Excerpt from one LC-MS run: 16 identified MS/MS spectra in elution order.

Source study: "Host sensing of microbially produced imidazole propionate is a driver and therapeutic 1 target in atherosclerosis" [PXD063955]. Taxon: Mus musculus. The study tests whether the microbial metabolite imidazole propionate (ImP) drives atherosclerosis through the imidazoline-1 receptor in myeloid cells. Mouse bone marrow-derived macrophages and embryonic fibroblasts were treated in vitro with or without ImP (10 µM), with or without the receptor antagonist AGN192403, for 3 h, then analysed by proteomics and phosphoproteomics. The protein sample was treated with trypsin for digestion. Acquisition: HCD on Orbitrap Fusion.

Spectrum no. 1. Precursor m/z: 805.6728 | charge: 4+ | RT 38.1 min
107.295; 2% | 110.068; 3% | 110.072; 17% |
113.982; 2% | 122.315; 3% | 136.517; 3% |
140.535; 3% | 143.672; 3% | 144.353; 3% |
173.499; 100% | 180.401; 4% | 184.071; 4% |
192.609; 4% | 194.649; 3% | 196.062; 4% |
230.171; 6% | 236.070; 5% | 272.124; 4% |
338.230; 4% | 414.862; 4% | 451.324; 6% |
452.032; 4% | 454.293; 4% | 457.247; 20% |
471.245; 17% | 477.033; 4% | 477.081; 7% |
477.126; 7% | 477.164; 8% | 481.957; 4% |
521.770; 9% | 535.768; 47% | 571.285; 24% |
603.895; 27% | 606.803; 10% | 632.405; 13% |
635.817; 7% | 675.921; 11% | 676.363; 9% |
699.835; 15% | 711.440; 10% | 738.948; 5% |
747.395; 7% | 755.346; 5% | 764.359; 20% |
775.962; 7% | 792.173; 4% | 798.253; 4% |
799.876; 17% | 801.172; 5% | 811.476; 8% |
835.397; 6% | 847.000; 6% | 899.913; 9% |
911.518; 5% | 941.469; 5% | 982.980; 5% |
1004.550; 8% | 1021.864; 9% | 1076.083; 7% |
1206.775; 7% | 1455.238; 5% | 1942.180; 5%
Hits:
1. (tmtpro)-NQEAGHEAAGEEAAEASGPPEK(tmtpro)K(tmtpro) [99%]
PTMs: a TMTpro tag on the N-terminus, a TMTpro tag on K22 and a TMTpro tag on K23; Precursor mass error: -0.1 ppm; Matched intensity: 55%; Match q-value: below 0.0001; Measured neutral mass: 3218.662 Da
Matched peaks: Imm-H 110.07, int EAA 272.12, y3^3 338.23, y1 451.32, b6^2 471.25, b7^2 535.77, b8^2 571.29, y5^2 603.90, b9^2 606.80, y6^2 632.41, y7^2 675.92, b3 676.36, b11^2 699.84, y8^2 711.44, b4 747.40, b12-H2O^2 755.35, b12^2 764.36, y9^2 775.96, b13^2 799.88, prec-H2O^4 801.17, y10^2 811.48, b14^2 835.40, y11^2 847.00, b15^2 899.91, y12^2 911.52, b6 941.47, y14^2 1004.55, y5 1206.78

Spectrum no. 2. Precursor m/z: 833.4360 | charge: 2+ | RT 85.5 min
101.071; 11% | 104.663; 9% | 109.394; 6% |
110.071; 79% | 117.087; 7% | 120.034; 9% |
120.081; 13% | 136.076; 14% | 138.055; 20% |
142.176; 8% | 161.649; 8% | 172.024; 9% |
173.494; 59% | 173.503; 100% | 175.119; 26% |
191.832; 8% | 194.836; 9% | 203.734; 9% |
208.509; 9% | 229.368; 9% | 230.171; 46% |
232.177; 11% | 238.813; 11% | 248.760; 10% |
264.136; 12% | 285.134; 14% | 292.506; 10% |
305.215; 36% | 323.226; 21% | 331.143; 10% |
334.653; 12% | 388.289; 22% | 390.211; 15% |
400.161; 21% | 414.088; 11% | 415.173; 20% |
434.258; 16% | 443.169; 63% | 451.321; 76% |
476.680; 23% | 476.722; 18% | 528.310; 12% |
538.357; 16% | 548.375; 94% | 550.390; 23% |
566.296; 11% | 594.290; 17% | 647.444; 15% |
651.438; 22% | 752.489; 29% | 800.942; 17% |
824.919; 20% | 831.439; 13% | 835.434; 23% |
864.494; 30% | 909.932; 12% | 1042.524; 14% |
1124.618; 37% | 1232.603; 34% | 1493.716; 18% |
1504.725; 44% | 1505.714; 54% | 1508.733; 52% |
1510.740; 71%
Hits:
1. (tmtpro)-EC(cam)IQQLAENTR [90%]
PTMs: a TMTpro tag on the N-terminus and carbamidomethylation on C2; Precursor mass error: +5.9 ppm; Matched intensity: 14%; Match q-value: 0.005; Measured neutral mass: 1664.857 Da
Matched peaks: Imm-Q 101.07, y1 175.12, whole tag 305.22, y3 390.21, b1 434.26, a2 566.30, b2 594.29, prec-NH3^2 824.92, y7 831.44, b4 835.43, y10 1232.60

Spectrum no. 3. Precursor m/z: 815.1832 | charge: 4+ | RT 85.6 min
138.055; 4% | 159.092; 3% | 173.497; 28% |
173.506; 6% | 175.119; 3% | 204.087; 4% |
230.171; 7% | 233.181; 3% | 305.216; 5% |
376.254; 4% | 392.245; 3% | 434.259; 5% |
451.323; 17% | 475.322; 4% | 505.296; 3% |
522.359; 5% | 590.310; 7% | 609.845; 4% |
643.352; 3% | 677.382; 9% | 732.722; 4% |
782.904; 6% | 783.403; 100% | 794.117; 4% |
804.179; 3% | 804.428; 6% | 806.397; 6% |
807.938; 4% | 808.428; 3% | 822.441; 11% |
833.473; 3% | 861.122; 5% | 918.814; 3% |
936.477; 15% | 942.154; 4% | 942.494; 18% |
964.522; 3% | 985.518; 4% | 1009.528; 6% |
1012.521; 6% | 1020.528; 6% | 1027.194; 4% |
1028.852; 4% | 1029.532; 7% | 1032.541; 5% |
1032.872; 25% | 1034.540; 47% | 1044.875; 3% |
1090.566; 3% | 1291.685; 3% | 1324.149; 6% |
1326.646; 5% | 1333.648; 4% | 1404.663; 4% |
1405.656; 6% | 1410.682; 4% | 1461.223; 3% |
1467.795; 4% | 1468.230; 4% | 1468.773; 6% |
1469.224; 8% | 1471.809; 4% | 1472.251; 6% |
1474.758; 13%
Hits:
1. (tmtpro)-EAATPAWGLEQRPGAAERPEAGAADK(tmtpro) [90%]
PTMs: a TMTpro tag on the N-terminus and a TMTpro tag on K26; Precursor mass error: -1.5 ppm; Matched intensity: 18%; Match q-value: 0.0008; Measured neutral mass: 3256.704 Da
Matched peaks: Imm-W 159.09, whole tag 305.22, b1 434.26, y1 451.32, b2 505.30, y9^2 609.85, y16^3 643.35, b4 677.38, b18^3 732.72, b12^2 807.94, y14^2 822.44, y22^3 861.12, b25^3 936.48, y16^2 964.52, b17^2 1020.53

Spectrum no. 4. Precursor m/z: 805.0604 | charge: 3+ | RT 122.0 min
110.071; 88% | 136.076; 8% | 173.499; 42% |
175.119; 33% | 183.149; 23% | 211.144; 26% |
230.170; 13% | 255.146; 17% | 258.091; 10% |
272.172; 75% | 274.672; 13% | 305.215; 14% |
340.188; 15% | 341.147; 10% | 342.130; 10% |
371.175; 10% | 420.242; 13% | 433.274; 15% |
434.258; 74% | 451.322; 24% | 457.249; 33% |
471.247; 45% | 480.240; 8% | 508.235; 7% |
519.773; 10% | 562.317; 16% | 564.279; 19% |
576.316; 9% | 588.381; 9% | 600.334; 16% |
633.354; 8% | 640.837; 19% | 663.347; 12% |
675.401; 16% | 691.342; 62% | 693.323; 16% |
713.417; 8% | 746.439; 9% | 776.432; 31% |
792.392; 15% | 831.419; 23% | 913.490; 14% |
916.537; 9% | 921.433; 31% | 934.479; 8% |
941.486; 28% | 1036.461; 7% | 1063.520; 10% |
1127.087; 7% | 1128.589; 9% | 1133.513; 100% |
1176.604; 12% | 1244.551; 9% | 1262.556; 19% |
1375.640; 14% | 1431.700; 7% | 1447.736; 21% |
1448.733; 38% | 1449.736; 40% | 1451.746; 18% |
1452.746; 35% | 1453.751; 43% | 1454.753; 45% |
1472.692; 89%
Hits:
1. (tmtpro)-EPC(cam)LHPLEPDEVEYEPR [99%]
PTMs: a TMTpro tag on the N-terminus and carbamidomethylation on C3; Precursor mass error: +0.1 ppm; Matched intensity: 60%; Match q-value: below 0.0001; Measured neutral mass: 2412.159 Da
Matched peaks: Imm-H 110.07, Imm-Y 136.08, y1 175.12, int PL-CO 183.15, int PL 211.14, y2-NH3 255.15, int PC(cam) 258.09, y2 272.17, whole tag 305.22, int PLE 340.19, int EPD 342.13, int PC(cam)L 371.18, b1 434.26, b5^2 471.25, int PC(cam)LH 508.24, b6^2 519.77, y4 564.28, b7^2 576.32, b8^2 640.84, a3 663.35, b3 691.34, y5 693.32, y6 792.39, a5 913.49, y7 921.43, b5 941.49, y8 1036.46, y9 1133.51, y10-H2O 1244.55, y10 1262.56, y11 1375.64, y12 1472.69

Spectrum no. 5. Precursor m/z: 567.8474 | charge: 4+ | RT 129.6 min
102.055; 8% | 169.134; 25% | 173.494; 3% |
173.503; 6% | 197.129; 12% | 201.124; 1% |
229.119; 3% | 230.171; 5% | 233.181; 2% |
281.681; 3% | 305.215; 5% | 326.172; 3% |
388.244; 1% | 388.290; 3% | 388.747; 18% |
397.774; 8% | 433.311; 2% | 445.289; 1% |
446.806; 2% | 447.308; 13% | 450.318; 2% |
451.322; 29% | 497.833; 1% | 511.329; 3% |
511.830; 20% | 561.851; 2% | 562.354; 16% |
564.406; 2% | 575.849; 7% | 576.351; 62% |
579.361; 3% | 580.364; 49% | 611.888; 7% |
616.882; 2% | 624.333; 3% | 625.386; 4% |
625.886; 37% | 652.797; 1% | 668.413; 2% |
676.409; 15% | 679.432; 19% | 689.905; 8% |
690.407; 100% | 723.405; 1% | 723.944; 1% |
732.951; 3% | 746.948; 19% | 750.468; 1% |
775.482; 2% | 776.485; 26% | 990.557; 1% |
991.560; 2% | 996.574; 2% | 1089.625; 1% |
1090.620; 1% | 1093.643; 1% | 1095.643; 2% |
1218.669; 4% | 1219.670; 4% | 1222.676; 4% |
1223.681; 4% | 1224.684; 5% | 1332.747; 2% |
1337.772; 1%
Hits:
1. (tmtpro)-GK(tmtpro)VEEVELPVEK(tmtpro) [99%]
PTMs: a TMTpro tag on the N-terminus, a TMTpro tag on K2 and a TMTpro tag on K12; Precursor mass error: +2.1 ppm; Matched intensity: 79%; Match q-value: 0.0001; Measured neutral mass: 2267.360 Da
Matched peaks: Imm-E 102.06, int PV-CO 169.13, int PV 197.13, int VE-CO 201.12, int VE 229.12, y2-H2O^2 281.68, whole tag 305.22, int PVE 326.17, y4^2 388.75, b2^2 397.77, y1-H2O 433.31, y5^2 445.29, b3^2 447.31, y1 451.32, b4^2 511.83, y2-H2O 562.35, b5^2 576.35, y2 580.36, b6-H2O^2 616.88, b6^2 625.89, y3 679.43, b7^2 690.41, b8^2 746.95, y4 776.49

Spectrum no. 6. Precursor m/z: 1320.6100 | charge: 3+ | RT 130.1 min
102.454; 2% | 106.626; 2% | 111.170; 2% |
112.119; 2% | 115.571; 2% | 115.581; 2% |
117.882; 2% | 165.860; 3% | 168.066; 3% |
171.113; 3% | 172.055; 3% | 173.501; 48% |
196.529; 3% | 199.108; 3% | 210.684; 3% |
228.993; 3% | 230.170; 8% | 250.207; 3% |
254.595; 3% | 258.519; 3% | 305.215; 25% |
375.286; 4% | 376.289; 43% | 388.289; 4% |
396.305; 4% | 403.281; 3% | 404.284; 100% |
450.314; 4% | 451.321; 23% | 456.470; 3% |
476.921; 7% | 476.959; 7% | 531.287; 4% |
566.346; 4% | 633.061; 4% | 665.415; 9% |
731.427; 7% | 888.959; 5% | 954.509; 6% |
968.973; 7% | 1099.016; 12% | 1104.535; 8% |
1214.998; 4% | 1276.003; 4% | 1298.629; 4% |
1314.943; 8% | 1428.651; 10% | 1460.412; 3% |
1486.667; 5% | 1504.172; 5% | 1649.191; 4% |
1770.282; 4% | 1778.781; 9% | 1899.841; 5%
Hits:
1. (tmtpro)-VPTEEEDGSSLEADMEC(cam)PNQRPTESSDVDK(tmtpro) [90%]
PTMs: a TMTpro tag on the N-terminus, carbamidomethylation on C17 and a TMTpro tag on K30; Precursor mass error: -2.5 ppm; Matched intensity: 61%; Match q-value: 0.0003; Measured neutral mass: 3958.808 Da
Matched peaks: int PT-CO 171.11, int PT 199.11, whole tag 305.22, a1 376.29, b1 404.28, y1 451.32, y2 566.35, y3 665.42, b4 731.43, y13^2 888.96, y6 954.51, y14^2 968.97, y16^2 1099.02, b7 1104.54, prec-NH3^3 1314.94, y23^2 1428.65, y29-NH3^2 1770.28, y29^2 1778.78

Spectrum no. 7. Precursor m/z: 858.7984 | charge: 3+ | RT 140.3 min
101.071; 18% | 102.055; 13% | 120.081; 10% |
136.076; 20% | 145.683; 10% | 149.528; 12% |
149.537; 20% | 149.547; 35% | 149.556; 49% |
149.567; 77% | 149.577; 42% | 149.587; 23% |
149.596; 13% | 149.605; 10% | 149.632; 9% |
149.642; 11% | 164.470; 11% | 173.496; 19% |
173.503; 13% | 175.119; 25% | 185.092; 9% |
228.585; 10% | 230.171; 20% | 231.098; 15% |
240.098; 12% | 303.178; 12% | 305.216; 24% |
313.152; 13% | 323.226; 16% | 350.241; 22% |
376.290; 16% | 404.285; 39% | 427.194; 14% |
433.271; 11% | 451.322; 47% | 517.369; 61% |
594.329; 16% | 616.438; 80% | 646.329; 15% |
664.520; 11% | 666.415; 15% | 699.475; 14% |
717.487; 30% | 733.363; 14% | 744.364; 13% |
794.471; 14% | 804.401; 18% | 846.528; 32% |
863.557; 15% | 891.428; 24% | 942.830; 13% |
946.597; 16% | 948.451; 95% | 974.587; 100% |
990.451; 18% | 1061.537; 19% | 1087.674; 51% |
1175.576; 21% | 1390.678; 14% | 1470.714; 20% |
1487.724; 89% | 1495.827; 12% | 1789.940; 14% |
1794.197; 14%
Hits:
1. (tmtpro)-VLVTEQIPSQNLGSASSGQAQR [99%]
PTMs: a TMTpro tag on the N-terminus; Precursor mass error: -0.0 ppm; Matched intensity: 58%; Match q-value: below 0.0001; Measured neutral mass: 2573.373 Da
Matched peaks: Imm-Q 101.07, Imm-E 102.06, y1 175.12, int PS 185.09, int TE 231.10, y2 303.18, whole tag 305.22, int PSQ 313.15, a1 376.29, b1 404.29, int PSQN 427.19, b2 517.37, b3 616.44, y6 646.33, b4-H2O 699.48, b4 717.49, y7 733.36, y15^2 744.36, y8 804.40, b5 846.53, y9 891.43, a6 946.60, y10 948.45, b6 974.59, y11 1061.54, b7 1087.67, y12 1175.58, y14 1390.68, y15-NH3 1470.71, y15 1487.72

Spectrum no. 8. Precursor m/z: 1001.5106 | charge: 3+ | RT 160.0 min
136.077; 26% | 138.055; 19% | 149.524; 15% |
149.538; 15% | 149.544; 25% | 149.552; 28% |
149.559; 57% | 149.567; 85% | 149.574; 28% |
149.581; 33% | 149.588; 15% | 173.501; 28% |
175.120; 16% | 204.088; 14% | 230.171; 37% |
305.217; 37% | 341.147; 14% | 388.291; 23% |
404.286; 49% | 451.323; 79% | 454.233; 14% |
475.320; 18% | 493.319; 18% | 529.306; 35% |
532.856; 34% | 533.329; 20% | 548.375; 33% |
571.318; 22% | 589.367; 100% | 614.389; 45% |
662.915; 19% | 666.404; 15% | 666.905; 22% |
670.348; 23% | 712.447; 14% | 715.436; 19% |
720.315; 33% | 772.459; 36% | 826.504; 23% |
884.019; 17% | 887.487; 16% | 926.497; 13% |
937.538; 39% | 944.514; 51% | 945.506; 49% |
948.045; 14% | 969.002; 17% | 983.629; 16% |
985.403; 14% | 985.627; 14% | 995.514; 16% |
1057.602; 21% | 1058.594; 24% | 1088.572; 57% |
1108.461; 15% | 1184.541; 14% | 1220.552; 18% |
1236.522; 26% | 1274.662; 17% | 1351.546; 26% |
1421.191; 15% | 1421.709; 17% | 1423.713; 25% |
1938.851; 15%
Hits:
1. (tmtpro)-VEVK(tmtpro)PYVLDDQLC(cam)DEC(cam)QGAR [98%]
PTMs: a TMTpro tag on the N-terminus, a TMTpro tag on K4, carbamidomethylation on C13 and carbamidomethylation on C16; Precursor mass error: -1.2 ppm; Matched intensity: 25%; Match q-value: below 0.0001; Measured neutral mass: 3001.510 Da
Matched peaks: Imm-Y 136.08, y1 175.12, whole tag 305.22, b1 404.29, b4^2 532.86, b2 533.33, b3-H2O 614.39, b6^2 662.92, b7^2 712.45, y6 720.32, b9^2 826.50, b10^2 884.02, b11^2 948.05, prec-H2O^3 995.51, y9 1108.46, y10 1236.52, y11 1351.55, y16 1938.85

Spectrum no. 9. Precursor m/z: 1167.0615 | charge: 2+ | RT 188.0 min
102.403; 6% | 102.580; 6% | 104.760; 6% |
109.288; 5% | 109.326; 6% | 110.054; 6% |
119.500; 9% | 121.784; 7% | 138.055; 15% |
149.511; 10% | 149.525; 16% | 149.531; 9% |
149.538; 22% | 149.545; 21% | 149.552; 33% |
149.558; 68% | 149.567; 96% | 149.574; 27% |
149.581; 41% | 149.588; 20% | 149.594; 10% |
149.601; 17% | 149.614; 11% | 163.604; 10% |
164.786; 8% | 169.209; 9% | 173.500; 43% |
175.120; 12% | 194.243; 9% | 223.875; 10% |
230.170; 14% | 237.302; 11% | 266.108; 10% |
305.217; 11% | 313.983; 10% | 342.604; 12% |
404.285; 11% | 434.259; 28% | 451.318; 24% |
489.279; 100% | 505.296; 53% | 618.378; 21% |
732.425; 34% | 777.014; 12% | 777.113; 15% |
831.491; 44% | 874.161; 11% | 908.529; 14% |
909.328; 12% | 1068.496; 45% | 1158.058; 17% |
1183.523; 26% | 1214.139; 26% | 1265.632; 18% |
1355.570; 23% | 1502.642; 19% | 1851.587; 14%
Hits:
1. (tmtpro)-EALNVFGDDYATEDGTGVR [99%]
PTMs: a TMTpro tag on the N-terminus; Precursor mass error: -2.5 ppm; Matched intensity: 38%; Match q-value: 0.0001; Measured neutral mass: 2332.108 Da
Matched peaks: y1 175.12, whole tag 305.22, b1 434.26, y5 489.28, b2 505.30, b3 618.38, b4 732.43, b5 831.49, y10 1068.50, prec-H2O^2 1158.06, y11 1183.52, b9 1265.63, y13 1355.57, y14 1502.64

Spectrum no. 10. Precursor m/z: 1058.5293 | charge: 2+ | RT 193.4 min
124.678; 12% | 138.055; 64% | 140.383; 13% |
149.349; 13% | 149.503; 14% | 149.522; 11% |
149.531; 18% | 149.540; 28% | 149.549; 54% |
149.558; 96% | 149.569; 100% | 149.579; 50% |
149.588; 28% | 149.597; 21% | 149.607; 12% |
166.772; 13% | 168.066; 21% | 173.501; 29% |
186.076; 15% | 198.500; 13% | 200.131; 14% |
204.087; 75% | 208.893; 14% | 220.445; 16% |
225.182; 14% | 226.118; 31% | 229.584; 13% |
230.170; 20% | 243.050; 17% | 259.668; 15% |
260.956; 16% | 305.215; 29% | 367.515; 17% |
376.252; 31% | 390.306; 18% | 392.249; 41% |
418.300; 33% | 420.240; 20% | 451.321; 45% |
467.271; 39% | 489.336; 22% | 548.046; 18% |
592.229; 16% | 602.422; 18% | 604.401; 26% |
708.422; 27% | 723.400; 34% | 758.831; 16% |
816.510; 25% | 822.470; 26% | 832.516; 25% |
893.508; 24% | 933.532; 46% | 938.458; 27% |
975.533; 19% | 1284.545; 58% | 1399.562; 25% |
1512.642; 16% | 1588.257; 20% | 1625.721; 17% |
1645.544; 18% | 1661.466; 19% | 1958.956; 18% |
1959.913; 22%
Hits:
1. (tmtpro)-SVLLDC(cam)GEGTFGQLC(cam)R [90%]
PTMs: a TMTpro tag on the N-terminus, carbamidomethylation on C6 and carbamidomethylation on C15; Precursor mass error: +1.3 ppm; Matched intensity: 15%; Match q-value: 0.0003; Measured neutral mass: 2115.044 Da
Matched peaks: whole tag 305.22, b1 392.25, b3 604.40, b5 832.52, y8 938.46, y11 1284.55, y12 1399.56, y13 1512.64, y14 1625.72

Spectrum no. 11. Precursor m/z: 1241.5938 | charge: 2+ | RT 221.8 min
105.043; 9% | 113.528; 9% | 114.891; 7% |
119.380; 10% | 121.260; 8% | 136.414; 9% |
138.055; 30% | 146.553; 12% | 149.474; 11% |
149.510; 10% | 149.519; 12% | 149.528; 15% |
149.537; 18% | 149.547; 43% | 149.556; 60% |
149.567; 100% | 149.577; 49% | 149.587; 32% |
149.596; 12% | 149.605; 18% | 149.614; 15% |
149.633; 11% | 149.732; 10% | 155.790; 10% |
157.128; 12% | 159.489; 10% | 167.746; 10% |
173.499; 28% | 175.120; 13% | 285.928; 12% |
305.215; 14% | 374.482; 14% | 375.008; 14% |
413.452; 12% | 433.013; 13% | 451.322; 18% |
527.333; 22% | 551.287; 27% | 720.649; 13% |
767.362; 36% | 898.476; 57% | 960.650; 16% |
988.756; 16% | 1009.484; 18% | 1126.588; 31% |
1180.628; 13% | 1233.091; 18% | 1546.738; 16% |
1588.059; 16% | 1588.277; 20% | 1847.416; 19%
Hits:
1. (tmtpro)-MDTDLETMDLDQGGEALAPR [90%]
PTMs: a TMTpro tag on the N-terminus; Precursor mass error: +1.7 ppm; Matched intensity: 23%; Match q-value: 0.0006; Measured neutral mass: 2481.173 Da
Matched peaks: y1 175.12, whole tag 305.22, y5 527.33, b2 551.29, b4 767.36, y9 898.48, b6 1009.48, y11 1126.59, prec-NH3^2 1233.09

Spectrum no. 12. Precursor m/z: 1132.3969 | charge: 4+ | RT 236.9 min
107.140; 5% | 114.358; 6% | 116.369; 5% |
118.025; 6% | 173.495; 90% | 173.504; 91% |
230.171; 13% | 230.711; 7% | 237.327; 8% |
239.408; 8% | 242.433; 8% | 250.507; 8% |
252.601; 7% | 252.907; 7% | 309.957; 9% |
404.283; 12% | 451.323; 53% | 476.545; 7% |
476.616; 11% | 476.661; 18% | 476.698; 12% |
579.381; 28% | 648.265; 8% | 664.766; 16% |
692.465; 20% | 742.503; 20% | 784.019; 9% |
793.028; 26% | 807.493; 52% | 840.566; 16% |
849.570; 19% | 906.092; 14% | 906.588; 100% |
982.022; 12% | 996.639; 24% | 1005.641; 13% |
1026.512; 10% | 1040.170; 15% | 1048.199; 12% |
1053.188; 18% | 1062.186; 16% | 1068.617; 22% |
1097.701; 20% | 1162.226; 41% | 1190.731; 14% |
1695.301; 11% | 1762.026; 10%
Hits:
1. (tmtpro)-RK(tmtpro)PVLPALTINPTIAEGPSPTSEGASEANLVDLQK(tmtpro) [90%]
PTMs: a TMTpro tag on the N-terminus, a TMTpro tag on K2 and a TMTpro tag on K35; Precursor mass error: +0.2 ppm; Matched intensity: 52%; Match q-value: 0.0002; Measured neutral mass: 4525.558 Da
Matched peaks: y1 451.32, y2 579.38, y3 692.47, b8^2 742.50, b9-H2O^2 784.02, b9^2 793.03, y4 807.49, b10-H2O^2 840.57, b10^2 849.57, b11^2 906.59, y16^2 982.02, b13-H2O^2 996.64, b13^2 1005.64, b14-H2O^2 1053.19, b14^2 1062.19, b15^2 1097.70, b16^2 1162.23, b17^2 1190.73

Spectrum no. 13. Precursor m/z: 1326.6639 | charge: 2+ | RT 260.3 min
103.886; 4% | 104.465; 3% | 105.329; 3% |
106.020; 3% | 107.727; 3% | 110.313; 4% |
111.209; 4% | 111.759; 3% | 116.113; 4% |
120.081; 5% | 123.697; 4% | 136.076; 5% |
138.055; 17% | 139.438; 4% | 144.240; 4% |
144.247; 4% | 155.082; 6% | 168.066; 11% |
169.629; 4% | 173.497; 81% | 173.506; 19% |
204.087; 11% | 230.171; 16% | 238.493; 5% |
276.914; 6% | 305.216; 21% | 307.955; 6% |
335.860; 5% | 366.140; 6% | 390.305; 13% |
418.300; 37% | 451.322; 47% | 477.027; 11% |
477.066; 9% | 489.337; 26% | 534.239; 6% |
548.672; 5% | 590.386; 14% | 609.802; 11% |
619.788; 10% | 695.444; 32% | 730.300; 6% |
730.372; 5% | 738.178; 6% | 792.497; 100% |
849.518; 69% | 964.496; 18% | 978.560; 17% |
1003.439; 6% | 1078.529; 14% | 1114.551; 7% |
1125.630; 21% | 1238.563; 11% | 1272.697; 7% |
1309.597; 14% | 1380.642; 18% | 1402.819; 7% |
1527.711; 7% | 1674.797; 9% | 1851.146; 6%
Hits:
1. (tmtpro)-LATGSDDNC(cam)AAFFEGPPFK(tmtpro) [99%]
PTMs: a TMTpro tag on the N-terminus, carbamidomethylation on C9 and a TMTpro tag on K19; Precursor mass error: -2.0 ppm; Matched intensity: 59%; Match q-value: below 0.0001; Measured neutral mass: 2651.313 Da
Matched peaks: Imm-F 120.08, int GP 155.08, whole tag 305.22, a1 390.31, b1 418.30, y1 451.32, b2 489.34, b3 590.39, y3 695.44, y4 792.50, y5 849.52, b7 964.50, y6 978.56, b8 1078.53, y7 1125.63, b9 1238.56, y8 1272.70, b10 1309.60, b11 1380.64, b12 1527.71

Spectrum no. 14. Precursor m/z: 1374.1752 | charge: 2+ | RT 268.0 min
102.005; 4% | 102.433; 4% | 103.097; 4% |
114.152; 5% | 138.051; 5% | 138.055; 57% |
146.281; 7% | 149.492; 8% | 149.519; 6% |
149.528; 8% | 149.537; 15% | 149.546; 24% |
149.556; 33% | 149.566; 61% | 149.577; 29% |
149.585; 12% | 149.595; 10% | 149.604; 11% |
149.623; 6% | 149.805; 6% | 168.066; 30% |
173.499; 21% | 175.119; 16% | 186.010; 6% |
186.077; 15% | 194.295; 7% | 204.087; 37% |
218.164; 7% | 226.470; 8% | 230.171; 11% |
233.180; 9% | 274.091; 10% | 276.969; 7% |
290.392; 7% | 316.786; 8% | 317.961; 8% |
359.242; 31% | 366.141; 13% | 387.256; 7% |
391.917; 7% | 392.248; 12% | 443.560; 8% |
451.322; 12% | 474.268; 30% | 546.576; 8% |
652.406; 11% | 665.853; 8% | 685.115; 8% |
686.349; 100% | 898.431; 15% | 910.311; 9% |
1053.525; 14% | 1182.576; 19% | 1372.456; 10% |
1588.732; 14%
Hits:
1. (tmtpro)-SFLGNDDIGNLDGQVPDPDDLAR [90%]
PTMs: a TMTpro tag on the N-terminus; Precursor mass error: -0.4 ppm; Matched intensity: 29%; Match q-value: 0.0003; Measured neutral mass: 2746.336 Da
Matched peaks: y1 175.12, y3 359.24, b1 392.25, y4 474.27, b3 652.41, y6 686.35, y8 898.43, b7 1053.53, y11 1182.58

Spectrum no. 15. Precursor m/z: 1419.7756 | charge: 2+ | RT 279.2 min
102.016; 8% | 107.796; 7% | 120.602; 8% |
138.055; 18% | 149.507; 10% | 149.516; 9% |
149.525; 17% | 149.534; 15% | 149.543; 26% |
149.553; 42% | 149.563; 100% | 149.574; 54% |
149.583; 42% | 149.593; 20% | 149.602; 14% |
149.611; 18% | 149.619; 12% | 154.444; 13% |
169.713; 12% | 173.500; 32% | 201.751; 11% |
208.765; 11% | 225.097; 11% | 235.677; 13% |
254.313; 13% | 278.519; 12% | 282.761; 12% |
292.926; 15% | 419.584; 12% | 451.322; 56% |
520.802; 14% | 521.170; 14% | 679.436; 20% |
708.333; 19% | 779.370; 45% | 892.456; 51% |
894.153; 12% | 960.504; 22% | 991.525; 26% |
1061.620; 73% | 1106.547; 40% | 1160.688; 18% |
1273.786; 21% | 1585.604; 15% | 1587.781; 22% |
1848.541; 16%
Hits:
1. (tmtpro)-GGC(cam)EAIVDTGTSLLVGPVEEVK(tmtpro) [90%]
PTMs: a TMTpro tag on the N-terminus, carbamidomethylation on C3 and a TMTpro tag on K22; Precursor mass error: +0.9 ppm; Matched intensity: 34%; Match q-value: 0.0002; Measured neutral mass: 2837.537 Da
Matched peaks: y1 451.32, y3 679.44, b4 708.33, b5 779.37, b6 892.46, b7 991.53, y7 1061.62, b8 1106.55, y8 1160.69, y9 1273.79

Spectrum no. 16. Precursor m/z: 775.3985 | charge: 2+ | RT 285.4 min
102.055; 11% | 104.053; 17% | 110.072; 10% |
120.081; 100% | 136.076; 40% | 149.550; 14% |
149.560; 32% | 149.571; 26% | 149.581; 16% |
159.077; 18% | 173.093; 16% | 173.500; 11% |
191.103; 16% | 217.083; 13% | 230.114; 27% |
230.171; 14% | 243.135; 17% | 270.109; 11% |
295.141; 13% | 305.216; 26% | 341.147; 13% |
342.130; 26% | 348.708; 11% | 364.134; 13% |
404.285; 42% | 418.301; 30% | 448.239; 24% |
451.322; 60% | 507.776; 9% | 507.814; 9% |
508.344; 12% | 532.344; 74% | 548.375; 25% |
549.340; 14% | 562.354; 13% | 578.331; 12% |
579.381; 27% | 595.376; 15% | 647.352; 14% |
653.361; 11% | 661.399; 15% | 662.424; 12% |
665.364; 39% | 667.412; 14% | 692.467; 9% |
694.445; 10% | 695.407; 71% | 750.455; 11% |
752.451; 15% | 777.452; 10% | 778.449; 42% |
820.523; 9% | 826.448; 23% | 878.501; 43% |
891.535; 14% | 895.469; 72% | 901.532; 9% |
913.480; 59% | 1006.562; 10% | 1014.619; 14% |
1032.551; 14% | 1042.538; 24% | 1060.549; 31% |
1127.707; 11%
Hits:
1. (tmtpro)-VQYMSFLEGTA [99%]
PTMs: a TMTpro tag on the N-terminus; Precursor mass error: +0.4 ppm; Matched intensity: 48%; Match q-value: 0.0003; Measured neutral mass: 1548.782 Da
Matched peaks: Imm-E 102.06, Imm-M 104.05, Imm-F 120.08, Imm-Y 136.08, int GT 159.08, y2-H2O 173.09, y2 191.10, y3-H2O 230.11, int LE 243.14, whole tag 305.22, b1 404.29, b2 532.34, a3 667.41, b3 695.41, b4 826.45, b5-H2O 895.47, b5 913.48, a6 1032.55, b6-H2O 1042.54, b6 1060.55
Probable co-eluting peptide: (tmtpro)-LC(cam)SLLDSEDYNTC(cam)EGAFGALQK(tmtpro)/4 at m/z 775.64, with y1 451.32, b2 578.33, y2 579.38, b3 665.36, y3 692.47, b4 778.45, y5 820.52, b5 891.54, b6 1006.56